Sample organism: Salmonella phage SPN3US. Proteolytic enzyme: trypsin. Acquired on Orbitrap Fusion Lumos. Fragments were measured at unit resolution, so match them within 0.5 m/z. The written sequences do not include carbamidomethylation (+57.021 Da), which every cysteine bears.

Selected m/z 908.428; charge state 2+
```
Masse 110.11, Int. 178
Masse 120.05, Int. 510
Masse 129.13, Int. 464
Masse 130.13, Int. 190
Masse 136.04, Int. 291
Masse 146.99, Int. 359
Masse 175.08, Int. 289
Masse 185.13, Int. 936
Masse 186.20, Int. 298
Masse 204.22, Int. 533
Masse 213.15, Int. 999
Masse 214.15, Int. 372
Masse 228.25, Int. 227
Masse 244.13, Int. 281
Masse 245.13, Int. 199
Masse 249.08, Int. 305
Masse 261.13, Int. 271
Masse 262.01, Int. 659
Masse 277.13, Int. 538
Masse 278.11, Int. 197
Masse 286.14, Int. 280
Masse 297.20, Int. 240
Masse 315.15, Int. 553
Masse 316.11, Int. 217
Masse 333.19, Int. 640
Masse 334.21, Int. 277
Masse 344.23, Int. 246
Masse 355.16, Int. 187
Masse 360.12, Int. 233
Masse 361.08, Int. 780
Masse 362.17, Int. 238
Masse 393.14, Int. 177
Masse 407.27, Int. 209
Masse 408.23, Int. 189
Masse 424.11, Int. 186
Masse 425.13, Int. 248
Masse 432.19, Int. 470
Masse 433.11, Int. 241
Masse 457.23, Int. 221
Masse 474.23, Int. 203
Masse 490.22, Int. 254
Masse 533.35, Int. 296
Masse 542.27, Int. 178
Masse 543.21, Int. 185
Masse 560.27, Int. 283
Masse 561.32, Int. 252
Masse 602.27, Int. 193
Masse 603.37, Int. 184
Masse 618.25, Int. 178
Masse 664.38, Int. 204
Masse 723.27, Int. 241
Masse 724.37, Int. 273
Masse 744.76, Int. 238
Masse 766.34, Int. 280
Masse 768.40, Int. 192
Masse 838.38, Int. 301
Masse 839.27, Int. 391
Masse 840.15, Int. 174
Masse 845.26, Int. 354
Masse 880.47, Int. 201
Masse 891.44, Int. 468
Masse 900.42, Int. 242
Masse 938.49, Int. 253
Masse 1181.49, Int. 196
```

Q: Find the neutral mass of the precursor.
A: That works out to 1814.841 Da: (m/z − 1.00728) × 2.

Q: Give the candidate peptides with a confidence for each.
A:
* IVFEM[Oxidation]ENVDYQVEGK: high

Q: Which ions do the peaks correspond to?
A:
213.15: b2
185.13: a2
333.19: y3
315.15: y3-18
204.22: y2
120.05: Imm-F
432.19: y4
129.13: y1-18
146.99: y1
838.38: y7
136.04: Imm-Y
560.27: y5
723.27: y6
360.12: b3
664.38: y11^2
542.27: y5-18
618.25: b5-18